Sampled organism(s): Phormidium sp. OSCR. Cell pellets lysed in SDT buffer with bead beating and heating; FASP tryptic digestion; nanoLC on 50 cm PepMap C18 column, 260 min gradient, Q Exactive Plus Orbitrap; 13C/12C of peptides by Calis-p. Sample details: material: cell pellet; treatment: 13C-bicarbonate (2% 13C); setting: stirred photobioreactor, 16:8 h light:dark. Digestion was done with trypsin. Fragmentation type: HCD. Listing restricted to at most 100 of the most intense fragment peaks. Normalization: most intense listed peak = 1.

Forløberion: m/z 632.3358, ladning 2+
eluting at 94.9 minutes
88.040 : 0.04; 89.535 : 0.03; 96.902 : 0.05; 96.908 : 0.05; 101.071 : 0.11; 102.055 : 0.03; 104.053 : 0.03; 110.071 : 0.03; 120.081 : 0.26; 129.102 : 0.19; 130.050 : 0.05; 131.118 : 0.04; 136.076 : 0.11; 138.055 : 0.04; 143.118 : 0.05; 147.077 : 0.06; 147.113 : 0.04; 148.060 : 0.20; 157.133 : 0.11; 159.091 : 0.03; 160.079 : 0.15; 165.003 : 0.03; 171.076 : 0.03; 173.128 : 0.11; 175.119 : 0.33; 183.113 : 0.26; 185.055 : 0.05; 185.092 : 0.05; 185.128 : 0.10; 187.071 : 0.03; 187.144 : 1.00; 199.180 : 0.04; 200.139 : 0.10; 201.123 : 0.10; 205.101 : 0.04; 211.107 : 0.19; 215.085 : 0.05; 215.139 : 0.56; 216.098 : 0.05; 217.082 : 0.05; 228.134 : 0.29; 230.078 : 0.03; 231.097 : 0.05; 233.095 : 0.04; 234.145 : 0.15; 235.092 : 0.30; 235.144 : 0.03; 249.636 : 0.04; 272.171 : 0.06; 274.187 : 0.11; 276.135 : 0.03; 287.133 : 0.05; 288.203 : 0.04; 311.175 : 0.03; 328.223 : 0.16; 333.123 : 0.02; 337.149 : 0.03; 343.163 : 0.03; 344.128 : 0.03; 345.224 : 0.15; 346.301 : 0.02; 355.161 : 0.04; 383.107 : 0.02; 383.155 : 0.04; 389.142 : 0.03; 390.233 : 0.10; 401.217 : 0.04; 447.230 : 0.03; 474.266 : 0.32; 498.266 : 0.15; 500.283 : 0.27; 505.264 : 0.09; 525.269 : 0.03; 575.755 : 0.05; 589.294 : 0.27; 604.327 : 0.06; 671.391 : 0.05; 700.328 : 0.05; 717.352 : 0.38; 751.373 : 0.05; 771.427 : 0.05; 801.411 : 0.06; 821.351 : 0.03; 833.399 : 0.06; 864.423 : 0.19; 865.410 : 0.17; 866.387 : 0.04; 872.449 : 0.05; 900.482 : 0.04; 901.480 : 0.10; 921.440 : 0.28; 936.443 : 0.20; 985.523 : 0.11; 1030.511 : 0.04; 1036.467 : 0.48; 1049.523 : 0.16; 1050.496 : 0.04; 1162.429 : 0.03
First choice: TLLANM(ox)VDGVSK (99%)
Theoretical neutral mass: 1262.6540 Da | Mass error: +2.4 ppm | Explained intensity: 30% | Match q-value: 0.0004 | Observed mass: 1262.657 Da | Order not fixed by the main ion series: T1-L2, G9-V10
Identified fragments: 88.04: immonium D; 104.05: immonium M; 129.10: y1-H2O; 147.11: y1; 187.14: a2; 215.14: b2; 234.15: y2; 328.22: b3; 333.12: internal-ANM(ox); 390.23: y4; 505.26: y5; 525.27: y10²⁺; 604.33: y6; 751.37: y7; 801.41: y8-CH4SO; 865.41: y8; 872.45: y9-CH4SO; 936.44: y9; 1030.51: b10; 1049.52: y10